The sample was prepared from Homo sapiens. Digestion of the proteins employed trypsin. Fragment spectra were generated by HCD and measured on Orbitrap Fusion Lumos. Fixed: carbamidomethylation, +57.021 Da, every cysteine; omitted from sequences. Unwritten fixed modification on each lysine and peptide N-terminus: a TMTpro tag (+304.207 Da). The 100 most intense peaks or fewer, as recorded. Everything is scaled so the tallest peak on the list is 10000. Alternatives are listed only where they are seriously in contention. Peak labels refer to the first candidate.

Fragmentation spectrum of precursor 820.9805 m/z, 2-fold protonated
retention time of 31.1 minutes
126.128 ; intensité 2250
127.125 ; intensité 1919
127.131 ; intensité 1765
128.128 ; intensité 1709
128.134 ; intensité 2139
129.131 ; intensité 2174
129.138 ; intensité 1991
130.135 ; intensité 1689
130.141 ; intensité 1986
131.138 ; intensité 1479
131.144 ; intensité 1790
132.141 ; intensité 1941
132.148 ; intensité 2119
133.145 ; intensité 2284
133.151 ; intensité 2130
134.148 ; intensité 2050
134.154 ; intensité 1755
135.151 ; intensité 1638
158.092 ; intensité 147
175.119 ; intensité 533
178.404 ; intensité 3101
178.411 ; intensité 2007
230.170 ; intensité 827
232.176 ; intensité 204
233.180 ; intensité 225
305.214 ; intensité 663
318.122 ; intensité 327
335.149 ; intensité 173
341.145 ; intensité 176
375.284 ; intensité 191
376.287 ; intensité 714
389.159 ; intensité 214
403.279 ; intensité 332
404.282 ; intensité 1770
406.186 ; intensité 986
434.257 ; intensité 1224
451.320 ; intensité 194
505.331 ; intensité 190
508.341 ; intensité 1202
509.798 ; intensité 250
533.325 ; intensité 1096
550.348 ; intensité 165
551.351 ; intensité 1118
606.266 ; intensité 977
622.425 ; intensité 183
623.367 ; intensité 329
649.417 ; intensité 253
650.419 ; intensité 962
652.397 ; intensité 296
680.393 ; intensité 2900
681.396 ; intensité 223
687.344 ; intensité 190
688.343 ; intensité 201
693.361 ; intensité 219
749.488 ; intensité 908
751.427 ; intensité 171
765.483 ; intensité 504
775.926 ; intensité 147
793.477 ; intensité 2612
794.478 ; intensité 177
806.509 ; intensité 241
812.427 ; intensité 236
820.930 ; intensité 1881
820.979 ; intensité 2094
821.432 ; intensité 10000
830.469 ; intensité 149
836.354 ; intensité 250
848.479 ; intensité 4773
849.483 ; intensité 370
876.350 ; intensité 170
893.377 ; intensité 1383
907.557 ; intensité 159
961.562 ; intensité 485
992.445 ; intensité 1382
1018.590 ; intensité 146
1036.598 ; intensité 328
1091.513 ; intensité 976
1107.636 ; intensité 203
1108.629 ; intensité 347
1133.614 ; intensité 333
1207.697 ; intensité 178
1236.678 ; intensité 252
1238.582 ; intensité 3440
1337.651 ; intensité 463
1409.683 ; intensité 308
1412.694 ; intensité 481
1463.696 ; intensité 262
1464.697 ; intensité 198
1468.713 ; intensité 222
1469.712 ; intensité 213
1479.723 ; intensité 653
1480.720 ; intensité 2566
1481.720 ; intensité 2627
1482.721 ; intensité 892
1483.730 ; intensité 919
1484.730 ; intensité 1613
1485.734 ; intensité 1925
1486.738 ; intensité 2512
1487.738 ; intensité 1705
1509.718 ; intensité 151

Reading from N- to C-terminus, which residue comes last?
Lysine (K).

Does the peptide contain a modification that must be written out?
The answer is no.

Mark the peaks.
y_1 +K	451.320
y_2 +G	508.341
y_3 +D	623.367
y_4 +Q	751.427
y_5 +P	848.479
y_6 +I	961.562
y_7 +F	1108.629
y_8 +V	1207.697
b_1 +E	434.257
b_2 +V	533.325
b_3 +F	680.393
b_4 +I	793.477
b_6 +PQ	1018.590
b_7 +D	1133.614
y_5-H2O	830.469
a_2	505.331
a_3	652.397
a_4	765.483
prec++	820.979
internal PQD	341.145
tag ion	305.214
reporter ion	126.128
reporter ion	127.125
reporter ion	127.131
reporter ion	128.128
reporter ion	128.134
reporter ion	129.131
reporter ion	129.138
reporter ion	130.135
reporter ion	130.141
reporter ion	131.138
reporter ion	131.144
reporter ion	132.141
reporter ion	132.148
reporter ion	133.145
reporter ion	133.151
reporter ion	134.148
reporter ion	134.154
reporter ion	135.151
b_3 M+1	681.396
b_4 M+1	794.478
y_5 M+1	849.483

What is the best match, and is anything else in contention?
EVFIPQDGK, 99%
Looks chimeric with: VFVVGTEAEACR, charge 2, m/z 821.43; its peaks: y_1 175.119, y_2 335.149, y_3 406.186, b_2 551.351, y_5 606.266, b_3 650.419, b_4 749.488, b_5 806.509, y_7 836.354, y_8 893.377, b_6 907.557, y_9 992.445, b_7 1036.598, y_10 1091.513, b_8 1107.636, b_9 1236.678, y_11 1238.582